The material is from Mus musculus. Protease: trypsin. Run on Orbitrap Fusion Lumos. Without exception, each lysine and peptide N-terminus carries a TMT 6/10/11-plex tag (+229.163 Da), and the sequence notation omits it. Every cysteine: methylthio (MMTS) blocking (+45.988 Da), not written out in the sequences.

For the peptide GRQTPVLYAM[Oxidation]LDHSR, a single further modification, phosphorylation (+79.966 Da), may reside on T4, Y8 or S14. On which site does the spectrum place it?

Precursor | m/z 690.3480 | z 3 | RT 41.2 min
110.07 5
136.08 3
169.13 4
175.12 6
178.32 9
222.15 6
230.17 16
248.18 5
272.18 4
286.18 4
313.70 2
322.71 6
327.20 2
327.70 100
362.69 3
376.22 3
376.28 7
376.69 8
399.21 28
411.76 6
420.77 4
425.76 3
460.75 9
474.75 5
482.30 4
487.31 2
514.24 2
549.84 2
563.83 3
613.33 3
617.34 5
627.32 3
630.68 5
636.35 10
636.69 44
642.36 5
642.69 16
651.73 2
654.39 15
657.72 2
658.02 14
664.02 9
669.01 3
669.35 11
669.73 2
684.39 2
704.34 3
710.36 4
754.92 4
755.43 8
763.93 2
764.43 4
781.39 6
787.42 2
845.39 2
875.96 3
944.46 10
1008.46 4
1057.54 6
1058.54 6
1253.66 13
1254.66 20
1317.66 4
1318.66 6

What is seen for b4++ at 376.69, b6++ at 474.75 and y11+ at 1317.66 fits T4 and does not fit Y8. On the basis of b4++ at 376.69, y3+ at 399.21 and b6++ at 474.75, the site that fits is T4, not S14. The modification resides on T4; written in full, GRQT[Phospho]PVLYAM[Oxidation]LDHSR.

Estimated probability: 99%
Marked peaks: 110.07 [imm(H)]; 136.08 [imm(Y)]; 175.12 [y1+]; 222.15 [b2++]; 230.17 [cleaved tag]; 286.18 [b3++]; 327.70 [b4-H3PO4++]; 376.22 [b5-H3PO4++]; 376.69 [b4++]; 399.21 [y3+]; 425.76 [b6-H3PO4++]; 474.75 [b6++]; 482.30 [b7-H3PO4++]; 514.24 [y4+]; 563.83 [b8-H3PO4++]; 627.32 [y5+]; 654.39 [b4-H3PO4+]; 669.01 [parent-CH4SO+++]; 710.36 [y6-CH4SO+]; 781.39 [y7-CH4SO+]; 845.39 [y7+]; 944.46 [y8-CH4SO+]; 1008.46 [y8+]; 1057.54 [y9-CH4SO+]; 1058.54 [y9-CH4SO+ M+1]; 1253.66 [y11-CH4SO+]; 1254.66 [y11-CH4SO+ M+1]; 1317.66 [y11+]; 1318.66 [y11+ M+1]